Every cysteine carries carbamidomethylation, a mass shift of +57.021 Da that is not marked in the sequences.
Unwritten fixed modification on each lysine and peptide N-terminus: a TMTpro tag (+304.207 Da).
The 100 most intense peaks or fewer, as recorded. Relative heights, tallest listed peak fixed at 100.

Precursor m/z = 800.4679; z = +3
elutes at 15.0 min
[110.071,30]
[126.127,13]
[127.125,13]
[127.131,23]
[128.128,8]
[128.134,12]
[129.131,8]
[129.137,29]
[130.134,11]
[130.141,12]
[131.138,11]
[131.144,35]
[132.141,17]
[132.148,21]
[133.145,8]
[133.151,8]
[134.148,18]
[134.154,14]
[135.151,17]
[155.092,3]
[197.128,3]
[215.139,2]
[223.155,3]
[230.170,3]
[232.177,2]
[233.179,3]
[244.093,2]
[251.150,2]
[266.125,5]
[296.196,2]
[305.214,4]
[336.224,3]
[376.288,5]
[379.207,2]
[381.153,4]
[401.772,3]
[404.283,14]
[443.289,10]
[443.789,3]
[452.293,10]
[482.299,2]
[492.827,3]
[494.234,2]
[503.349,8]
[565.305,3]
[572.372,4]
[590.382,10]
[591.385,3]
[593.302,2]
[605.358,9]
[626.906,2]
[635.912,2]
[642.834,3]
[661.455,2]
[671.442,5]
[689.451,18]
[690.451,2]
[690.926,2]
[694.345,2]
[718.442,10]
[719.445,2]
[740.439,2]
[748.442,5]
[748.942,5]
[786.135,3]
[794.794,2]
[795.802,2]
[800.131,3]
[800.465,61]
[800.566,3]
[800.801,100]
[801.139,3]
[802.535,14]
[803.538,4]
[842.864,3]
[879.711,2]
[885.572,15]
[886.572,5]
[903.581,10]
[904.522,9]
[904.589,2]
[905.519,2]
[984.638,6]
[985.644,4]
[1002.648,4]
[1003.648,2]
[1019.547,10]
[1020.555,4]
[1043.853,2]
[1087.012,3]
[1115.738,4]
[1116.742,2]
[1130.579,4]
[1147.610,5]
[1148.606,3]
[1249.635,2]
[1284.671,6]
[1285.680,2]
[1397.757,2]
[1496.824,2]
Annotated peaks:
immonium H: 110.071
tag reporter: 126.127
tag reporter: 127.125
tag reporter: 127.131
tag reporter: 128.128
tag reporter: 128.134
tag reporter: 129.131
tag reporter: 129.137
tag reporter: 130.134
tag reporter: 130.141
tag reporter: 131.138
tag reporter: 131.144
tag reporter: 132.141
tag reporter: 132.148
tag reporter: 133.145
tag reporter: 133.151
tag reporter: 134.148
tag reporter: 134.154
tag reporter: 135.151
internal-LT-H2O: 197.128
internal-LT: 215.139
internal-LH-CO: 223.155
internal-QD: 244.093
internal-LH: 251.150
internal-HQ: 266.125
whole tag: 305.214
a1: 376.288
internal-LHQ: 379.207
internal-HQD: 381.153
b1: 404.283
internal-LHQD: 494.234
b2: 503.349
y7-H2O++: 565.305
b3-H2O: 572.372
b3: 590.382
b3 iso1: 591.385
y3: 605.358
b9++: 626.906
y8++: 642.834
a4: 661.455
b4-H2O: 671.442
b4: 689.451
b4 iso1: 690.451
b10++: 690.926
y4: 718.442
y4 iso1: 719.445
b11++: 748.442
b11++ iso1: 748.942
p-NH3+++: 794.794
p+++: 800.465
p+++ iso1: 800.801
p+++ iso2: 801.139
b5: 802.535
b5 iso1: 803.538
b6-H2O: 885.572
b6-H2O iso1: 886.572
b6: 903.581
y5: 904.522
b6 iso1: 904.589
y5 iso1: 905.519
b7-H2O: 984.638
b7-H2O iso1: 985.644
b7: 1002.648
b7 iso1: 1003.648
y6: 1019.547
y6 iso1: 1020.555
b8: 1115.738
b8 iso1: 1116.742
y7-NH3: 1130.579
y7: 1147.610
y7 iso1: 1148.606
y8: 1284.671
y8 iso1: 1285.680
y9: 1397.757
y10: 1496.824
Sequence: VVSVLTVLHQDWLN[Ammonia-loss]GK - 75% or other - 25%
Neutral mass: 2398.382 Da

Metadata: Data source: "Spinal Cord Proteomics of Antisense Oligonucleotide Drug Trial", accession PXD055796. Organism(s): Homo sapiens. The sample: run type: fraction series; material: spinal cord tissue; extract: high-pH reversed-phase peptide fraction; fraction: 55. Enzyme: trypsin. The measurements used Orbitrap Astral as the mass spectrometer and HCD for fragmentation.